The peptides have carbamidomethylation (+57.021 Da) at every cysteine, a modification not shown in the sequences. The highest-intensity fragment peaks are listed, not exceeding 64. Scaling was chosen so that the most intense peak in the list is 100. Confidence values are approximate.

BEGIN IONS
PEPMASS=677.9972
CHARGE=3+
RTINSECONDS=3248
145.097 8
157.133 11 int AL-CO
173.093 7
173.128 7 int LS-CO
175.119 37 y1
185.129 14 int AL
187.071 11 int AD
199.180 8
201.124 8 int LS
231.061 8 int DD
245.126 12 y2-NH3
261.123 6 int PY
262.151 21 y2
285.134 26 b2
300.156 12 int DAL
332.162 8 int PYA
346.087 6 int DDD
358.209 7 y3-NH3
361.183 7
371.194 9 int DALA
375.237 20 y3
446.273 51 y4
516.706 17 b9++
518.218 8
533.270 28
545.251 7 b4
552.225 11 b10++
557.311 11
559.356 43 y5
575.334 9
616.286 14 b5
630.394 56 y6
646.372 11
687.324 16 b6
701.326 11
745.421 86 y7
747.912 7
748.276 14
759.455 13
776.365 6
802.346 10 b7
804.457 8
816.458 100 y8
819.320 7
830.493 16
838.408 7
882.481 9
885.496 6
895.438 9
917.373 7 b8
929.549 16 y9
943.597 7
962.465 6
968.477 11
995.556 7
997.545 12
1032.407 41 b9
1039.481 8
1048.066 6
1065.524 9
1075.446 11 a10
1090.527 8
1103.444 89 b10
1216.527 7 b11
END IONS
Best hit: FHPYAADDDALADALALSR
Confidence: 99%
PTMs: none
Calculated monoisotopic mass: 2030.9698 Da
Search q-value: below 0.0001
Precursor neutral mass: 2030.970 Da

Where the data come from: Species: Frankia alni ACN14a. Sample conditions: strain: ACN14a. Enzymatic digestion was performed using trypsin. The experiment used Q Exactive as its mass spectrometer.